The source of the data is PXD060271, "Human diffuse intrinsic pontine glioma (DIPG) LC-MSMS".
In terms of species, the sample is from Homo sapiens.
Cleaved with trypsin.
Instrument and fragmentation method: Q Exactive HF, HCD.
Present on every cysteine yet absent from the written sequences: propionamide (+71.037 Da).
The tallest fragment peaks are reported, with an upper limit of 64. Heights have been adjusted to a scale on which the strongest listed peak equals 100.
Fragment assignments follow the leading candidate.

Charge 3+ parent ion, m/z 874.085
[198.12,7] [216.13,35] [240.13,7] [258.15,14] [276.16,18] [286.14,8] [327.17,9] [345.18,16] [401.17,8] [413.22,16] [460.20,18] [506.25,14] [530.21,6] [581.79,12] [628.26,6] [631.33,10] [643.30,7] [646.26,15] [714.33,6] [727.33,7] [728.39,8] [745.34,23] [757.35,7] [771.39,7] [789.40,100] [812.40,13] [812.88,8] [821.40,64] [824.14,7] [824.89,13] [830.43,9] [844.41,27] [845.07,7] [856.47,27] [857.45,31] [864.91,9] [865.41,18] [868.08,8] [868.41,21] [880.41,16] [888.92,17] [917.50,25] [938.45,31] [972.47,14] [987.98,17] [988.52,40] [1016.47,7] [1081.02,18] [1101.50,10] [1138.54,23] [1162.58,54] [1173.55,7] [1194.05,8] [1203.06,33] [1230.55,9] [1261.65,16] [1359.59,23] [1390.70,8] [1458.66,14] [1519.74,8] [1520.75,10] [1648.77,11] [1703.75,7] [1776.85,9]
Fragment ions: 198.12 -> b2-H2O, 216.13 -> b2, 258.15 -> y2-H2O, 276.16 -> y2, 286.14 -> int. GEV, 327.17 -> b3-H2O, 345.18 -> b3, 401.17 -> int. DGEV, 460.20 -> b4, 506.25 -> y4, 581.79 -> y10^2+, 628.26 -> b6-H2O, 631.33 -> y11^2+, 646.26 -> b6, 727.33 -> b7-H2O, 745.34 -> b7, 771.39 -> y7-H2O, 789.40 -> y7, 824.89 -> y14^2+, 844.41 -> b8, 845.07 -> y22^3+, 868.08 -> prec-H2O^3+, 868.41 -> prec-NH3^3+, 880.41 -> y15-NH3^2+, 888.92 -> y15^2+, 917.50 -> y8, 938.45 -> y16^2+, 972.47 -> b9, 987.98 -> y17^2+, 1081.02 -> y19^2+, 1101.50 -> b10, 1138.54 -> y20^2+, 1162.58 -> y10, 1194.05 -> y21-H2O^2+, 1203.06 -> y21^2+, 1230.55 -> b11, 1261.65 -> y11, 1359.59 -> b12, 1390.70 -> y12, 1458.66 -> b13, 1519.74 -> y13, 1520.75 -> y13 isotope, 1648.77 -> y14, 1703.75 -> b15, 1776.85 -> y15
Top candidate: SKEDGEVVQEEEVCAKPSVTEEK
Conf.: high, 99%
Modifications: only the fixed ones
Theoretical neutral mass: 2619.2222 Da
Protein: Cell death regulator Aven (AVEN, Q9NQS1)
Organism: Homo sapiens
Neutral mass: 2619.233 Da